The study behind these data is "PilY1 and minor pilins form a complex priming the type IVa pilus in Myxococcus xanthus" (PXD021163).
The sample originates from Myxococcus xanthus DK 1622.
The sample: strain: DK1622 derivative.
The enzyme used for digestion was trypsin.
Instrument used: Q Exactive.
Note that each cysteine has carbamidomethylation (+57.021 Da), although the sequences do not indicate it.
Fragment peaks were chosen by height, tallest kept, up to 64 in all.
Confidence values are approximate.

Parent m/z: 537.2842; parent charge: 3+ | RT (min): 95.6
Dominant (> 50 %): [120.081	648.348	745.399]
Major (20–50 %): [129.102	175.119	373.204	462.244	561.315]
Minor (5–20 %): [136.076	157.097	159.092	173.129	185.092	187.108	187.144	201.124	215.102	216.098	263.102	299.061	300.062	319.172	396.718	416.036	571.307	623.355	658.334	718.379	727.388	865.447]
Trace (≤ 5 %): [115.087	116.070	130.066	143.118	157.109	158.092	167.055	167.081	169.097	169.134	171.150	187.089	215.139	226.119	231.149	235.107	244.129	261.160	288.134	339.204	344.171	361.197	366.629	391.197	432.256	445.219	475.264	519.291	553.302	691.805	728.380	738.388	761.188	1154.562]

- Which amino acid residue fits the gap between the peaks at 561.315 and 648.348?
  A difference of 87.033 is observed; it matches serine (S), residue mass 87.032.

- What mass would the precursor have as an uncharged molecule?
  1608.831 Da, i.e. (m/z − 1.00728) × 3.

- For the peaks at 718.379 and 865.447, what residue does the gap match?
  Gap: 147.068 | Match: phenylalanine (F) | Residue mass: 147.068

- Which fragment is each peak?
  y1 (175.119), y2 (361.197), y3 (462.244), y4 (561.315), y5 (648.348), y6 (745.399), y6^2+ (373.204), y9 (1154.562), b2 (215.102), b5 (571.307), b6 (718.379), b7 (865.447), y1-18 (157.109), y1-17 (158.092), y2-17 (344.171), y3-17 (445.219), y6-18 (727.388), y6-17 (728.380), b5-18 (553.302), a2 (187.108), PS-28 internal (157.097), PS-18 internal (167.081), VT-28 internal (173.129), PS internal (185.092), VT internal (201.124), DF-28 internal (235.107), KD internal (244.129), DF internal (263.102), TW internal (288.134), KDF internal (391.197), imm F (120.081), imm W (159.092)

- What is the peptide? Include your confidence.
  VDLKDFFPSVTWR
Match confidence: 99%